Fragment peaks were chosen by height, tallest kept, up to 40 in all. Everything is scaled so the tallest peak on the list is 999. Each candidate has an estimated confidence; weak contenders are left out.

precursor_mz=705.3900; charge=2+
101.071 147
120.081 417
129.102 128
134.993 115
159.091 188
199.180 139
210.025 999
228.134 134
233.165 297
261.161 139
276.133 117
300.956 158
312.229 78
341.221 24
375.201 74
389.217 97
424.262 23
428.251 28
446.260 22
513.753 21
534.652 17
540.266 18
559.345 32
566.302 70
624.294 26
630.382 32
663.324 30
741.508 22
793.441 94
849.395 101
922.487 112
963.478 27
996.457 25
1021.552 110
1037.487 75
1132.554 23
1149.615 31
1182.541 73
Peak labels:
446.260  y(4)+
559.345  y(5)+
630.382  y(6)+
793.441  y(7)+
922.487  y(8)+
1021.552  y(9)+
1149.615  y(10)+
261.161  b(2)+
389.217  b(3)+
129.102  y(1)-H2O+
428.251  y(4)-H2O+
566.302  y(10)-H2O++
233.165  a(2)+
375.201  int. FQV
101.071  Imm-Q
120.081  Imm-F
Suggested sequence: LFQVEYAIEAVK - 99%
PTMs: none
Precursor error: +3.7 ppm
Share of listed intensity explained: 43%
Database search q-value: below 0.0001
Source protein: Proteasome subunit alpha type-5 (pas-5, Q95008)
Measured neutral mass: 1408.765 Da
Order not fixed by the main ion series: L1-F2, E9-K12

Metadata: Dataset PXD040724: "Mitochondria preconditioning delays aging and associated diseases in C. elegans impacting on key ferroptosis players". The sample was prepared from Caenorhabditis elegans. Recorded for this sample: material: whole worms; extract: tryptic digest of worm lysate. Proteins were proteolysed with trypsin. Note that the instrument was Q Exactive.